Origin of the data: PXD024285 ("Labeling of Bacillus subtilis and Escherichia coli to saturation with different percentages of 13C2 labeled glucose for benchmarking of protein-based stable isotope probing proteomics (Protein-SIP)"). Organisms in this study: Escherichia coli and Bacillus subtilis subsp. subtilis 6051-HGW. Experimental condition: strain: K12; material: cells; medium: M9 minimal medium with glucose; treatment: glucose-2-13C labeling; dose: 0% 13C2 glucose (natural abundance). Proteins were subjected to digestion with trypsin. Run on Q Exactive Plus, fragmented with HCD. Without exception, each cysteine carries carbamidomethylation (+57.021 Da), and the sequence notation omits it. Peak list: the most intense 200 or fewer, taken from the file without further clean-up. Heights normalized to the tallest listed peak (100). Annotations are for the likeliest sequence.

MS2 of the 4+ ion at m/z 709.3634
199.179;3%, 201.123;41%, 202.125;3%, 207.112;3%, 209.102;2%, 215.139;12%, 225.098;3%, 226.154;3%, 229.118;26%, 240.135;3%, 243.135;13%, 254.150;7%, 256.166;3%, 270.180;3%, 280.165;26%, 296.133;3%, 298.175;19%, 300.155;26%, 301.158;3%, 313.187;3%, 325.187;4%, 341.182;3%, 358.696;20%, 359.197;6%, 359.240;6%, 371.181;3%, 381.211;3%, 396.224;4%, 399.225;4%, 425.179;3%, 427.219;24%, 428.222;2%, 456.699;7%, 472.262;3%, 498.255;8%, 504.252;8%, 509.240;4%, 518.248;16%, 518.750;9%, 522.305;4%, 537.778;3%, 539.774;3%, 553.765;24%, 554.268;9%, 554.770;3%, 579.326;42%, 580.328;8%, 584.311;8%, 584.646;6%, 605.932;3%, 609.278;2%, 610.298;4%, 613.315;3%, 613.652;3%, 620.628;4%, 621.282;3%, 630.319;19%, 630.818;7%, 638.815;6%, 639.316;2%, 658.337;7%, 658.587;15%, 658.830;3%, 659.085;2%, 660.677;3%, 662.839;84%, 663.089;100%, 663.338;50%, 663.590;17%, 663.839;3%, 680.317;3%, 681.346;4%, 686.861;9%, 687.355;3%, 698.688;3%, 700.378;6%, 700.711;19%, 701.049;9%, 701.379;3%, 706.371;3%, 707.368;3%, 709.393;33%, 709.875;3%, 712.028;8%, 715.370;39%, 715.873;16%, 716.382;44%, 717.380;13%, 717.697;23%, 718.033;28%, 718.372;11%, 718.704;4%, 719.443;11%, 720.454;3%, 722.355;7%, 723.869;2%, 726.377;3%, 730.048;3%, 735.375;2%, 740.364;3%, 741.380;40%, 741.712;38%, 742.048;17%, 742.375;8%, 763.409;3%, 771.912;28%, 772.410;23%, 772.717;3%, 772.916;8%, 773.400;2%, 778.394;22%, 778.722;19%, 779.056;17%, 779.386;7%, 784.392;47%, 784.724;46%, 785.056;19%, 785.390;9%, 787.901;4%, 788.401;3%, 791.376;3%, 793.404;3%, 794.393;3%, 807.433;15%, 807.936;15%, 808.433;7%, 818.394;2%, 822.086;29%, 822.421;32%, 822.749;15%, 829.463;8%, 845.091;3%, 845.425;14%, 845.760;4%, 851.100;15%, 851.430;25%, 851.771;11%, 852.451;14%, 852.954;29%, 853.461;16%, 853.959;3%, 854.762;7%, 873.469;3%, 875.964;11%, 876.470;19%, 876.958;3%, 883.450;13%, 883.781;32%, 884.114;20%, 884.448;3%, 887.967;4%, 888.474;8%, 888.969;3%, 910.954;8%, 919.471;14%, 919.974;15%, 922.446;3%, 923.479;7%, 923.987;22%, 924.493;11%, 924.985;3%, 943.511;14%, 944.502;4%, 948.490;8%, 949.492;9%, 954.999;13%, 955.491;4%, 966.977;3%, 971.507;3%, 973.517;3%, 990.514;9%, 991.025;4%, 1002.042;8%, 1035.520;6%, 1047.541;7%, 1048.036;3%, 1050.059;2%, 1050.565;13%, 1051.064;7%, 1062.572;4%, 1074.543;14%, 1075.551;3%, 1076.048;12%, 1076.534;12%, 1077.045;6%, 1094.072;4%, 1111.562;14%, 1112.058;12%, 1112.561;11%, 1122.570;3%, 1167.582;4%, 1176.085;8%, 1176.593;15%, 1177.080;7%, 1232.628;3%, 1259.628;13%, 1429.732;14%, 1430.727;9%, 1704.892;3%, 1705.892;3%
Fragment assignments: 201.123 (int. SI); 202.125 (int. SI iso1); 209.102 (int. HA); 215.139 (int. IE-CO); 225.098 (int. SH); 243.135 (int. IE); 256.166 (a3); 280.165 (int. PSI-H2O); 296.133 (int. ASH); 298.175 (int. PSI); 358.696 (y6++); 359.197 (y6++ iso1); 359.240 (y3); 427.219 (int. PSIE); 428.222 (int. PSIE iso1); 472.262 (y8++); 498.255 (int. PSIEA); 522.305 (y4); 537.778 (y9++); 579.326 (y5); 580.328 (y5 iso1); 584.311 (y16+++); 584.646 (y16+++ iso1); 613.315 (b6); 630.319 (y11++); 630.818 (y11++ iso1); 660.677 (y19+++); 662.839 (y26++++); 663.089 (y26++++ iso1); 663.338 (y26++++ iso2); 663.590 (y26++++ iso3); 686.861 (y12++); 698.688 (y20+++); 715.370 (y13++); 715.873 (y13++ iso1); 716.382 (y6); 717.380 (y6 iso1); 717.697 (y21+++); 718.033 (y21+++ iso1); 718.372 (y21+++ iso2); 718.704 (y21+++ iso3); 741.380 (b8); 763.409 (y14-NH3++); 771.912 (y14++); 772.410 (y14++ iso1); 772.916 (y14++ iso2); 784.392 (y23+++); 784.724 (y23+++ iso1); 785.056 (y23+++ iso2); 785.390 (y23+++ iso3); 807.433 (y15++); 807.936 (y15++ iso1); 808.433 (y15++ iso2); 822.086 (y24+++); 822.421 (y24+++ iso1); 822.749 (y24+++ iso2); 829.463 (y7); 851.100 (y25+++); 851.430 (y25+++ iso1); 851.771 (y25+++ iso2); 875.964 (y16++); 876.470 (y16++ iso1); 883.450 (y26+++); 883.781 (y26+++ iso1); 884.114 (y26+++ iso2); 884.448 (y26+++ iso3); 910.954 (y17-NH3++); 919.471 (y17++); 919.974 (y17++ iso1); 943.511 (y8); 954.999 (y18++); 990.514 (y19++); 1047.541 (y20++); 1048.036 (y20++ iso1); 1074.543 (y9); 1075.551 (y9 iso1); 1076.048 (y21++); 1111.562 (y22++); 1112.058 (y22++ iso1); 1112.561 (y22++ iso2); 1167.582 (y23-NH3++); 1176.085 (y23++); 1176.593 (y23++ iso1); 1232.628 (y24++); 1259.628 (y11); 1429.732 (y13); 1430.727 (y13 iso1)
Top candidate: SVPSIEAGNAASHAIGLGQMNLHGYLAR
Confidence: 0.99
Lower-ranked matches: nothing close
PTMs: none; Chemical formula: C122H196N38O38S; Share of listed intensity explained: 65%; Cleavages seen: 23 of 27; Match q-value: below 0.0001; Protein match: Ribonucleoside-diphosphate reductase 2 subunit alpha (nrdE, P39452); Position in protein: 453-480; Organism: Escherichia coli; Neutral mass: 2833.424 Da; Residues whose order the peaks leave open: S1-V2, G18-Q19, L26-R28